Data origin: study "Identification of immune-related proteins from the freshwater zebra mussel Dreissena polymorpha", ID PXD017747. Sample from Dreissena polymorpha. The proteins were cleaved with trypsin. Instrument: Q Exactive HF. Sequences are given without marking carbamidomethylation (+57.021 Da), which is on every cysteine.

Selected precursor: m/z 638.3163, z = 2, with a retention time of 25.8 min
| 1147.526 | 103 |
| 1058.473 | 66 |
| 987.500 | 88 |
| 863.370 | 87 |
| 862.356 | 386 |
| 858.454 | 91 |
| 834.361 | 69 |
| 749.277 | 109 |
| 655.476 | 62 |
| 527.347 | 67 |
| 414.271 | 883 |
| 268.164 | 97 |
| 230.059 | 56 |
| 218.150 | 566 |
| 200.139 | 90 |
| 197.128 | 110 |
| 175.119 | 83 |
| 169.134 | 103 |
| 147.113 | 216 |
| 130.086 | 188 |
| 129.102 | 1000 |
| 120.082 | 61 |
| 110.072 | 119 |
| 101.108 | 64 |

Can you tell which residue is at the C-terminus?
Lysine (K)

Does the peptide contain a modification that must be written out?
Negative.

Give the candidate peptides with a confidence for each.
KCESDEIPVAK
Confidence: secure, 99%

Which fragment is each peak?
y(1)-H2O 129.102
y(4) 414.271
y(2) 218.150
b(7) 862.356
y(1) 147.113
y(1)-NH3 130.086
PV internal 197.128
b(6) 749.277
PV-CO internal 169.134
y(10) 1147.526
PVA internal 268.164
y(8) 858.454
y(2)-H2O 200.139
y(9) 987.500
a(7) 834.361
y(5) 527.347
b(9) 1058.473
a(1) 101.108

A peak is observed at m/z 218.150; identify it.
m/z 218.150 = y(2); the last 2 residues (AK), charge 1+.